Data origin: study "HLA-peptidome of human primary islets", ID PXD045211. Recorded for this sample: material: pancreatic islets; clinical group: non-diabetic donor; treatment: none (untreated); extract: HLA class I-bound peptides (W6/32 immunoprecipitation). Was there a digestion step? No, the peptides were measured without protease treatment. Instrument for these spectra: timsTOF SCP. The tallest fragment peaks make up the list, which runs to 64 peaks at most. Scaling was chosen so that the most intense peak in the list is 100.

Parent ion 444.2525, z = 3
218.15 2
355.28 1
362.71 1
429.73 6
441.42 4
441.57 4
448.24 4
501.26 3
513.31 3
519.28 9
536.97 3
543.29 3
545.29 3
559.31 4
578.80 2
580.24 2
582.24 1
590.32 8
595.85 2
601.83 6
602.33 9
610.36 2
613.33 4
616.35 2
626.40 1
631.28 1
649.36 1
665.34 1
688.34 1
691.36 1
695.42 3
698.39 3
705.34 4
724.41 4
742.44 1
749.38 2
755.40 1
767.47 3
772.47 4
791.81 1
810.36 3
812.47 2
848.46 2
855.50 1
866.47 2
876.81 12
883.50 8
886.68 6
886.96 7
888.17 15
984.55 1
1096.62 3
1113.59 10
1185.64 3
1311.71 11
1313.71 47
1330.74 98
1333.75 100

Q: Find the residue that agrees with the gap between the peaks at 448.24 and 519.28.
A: The residue matching the gap of 71.04 is alanine (A), residue mass 71.04.

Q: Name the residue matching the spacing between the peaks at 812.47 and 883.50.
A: The gap is 71.03, which matches alanine (A), residue mass 71.04.

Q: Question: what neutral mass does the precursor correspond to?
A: 1329.736 Da. Working: subtract the proton mass 1.00728 from the m/z, then multiply by 3.

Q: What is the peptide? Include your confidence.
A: KIRDIDAATEAK
Match confidence: high

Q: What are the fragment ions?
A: 218.15 is y2, 362.71 is b6-NH3 2+, 448.24 is y4, 513.31 is b4, 519.28 is y5, 545.29 is y10 2+, 590.32 is y6, 601.83 is y11 2+, 626.40 is b5, 705.34 is y7, 724.41 is b6-NH3, 812.47 is b7, 855.50 is a8, 866.47 is b8-NH3, 883.50 is b8, 984.55 is b9, 1113.59 is b10, 1330.74 is precursor

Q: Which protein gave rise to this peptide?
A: Oxysterol-binding protein-related protein 9 (OSBPL9, Q96SU4), residues 677 to 688.

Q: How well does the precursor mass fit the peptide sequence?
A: Calculation gives m/z 444.2490, hence an error of +7.8 ppm.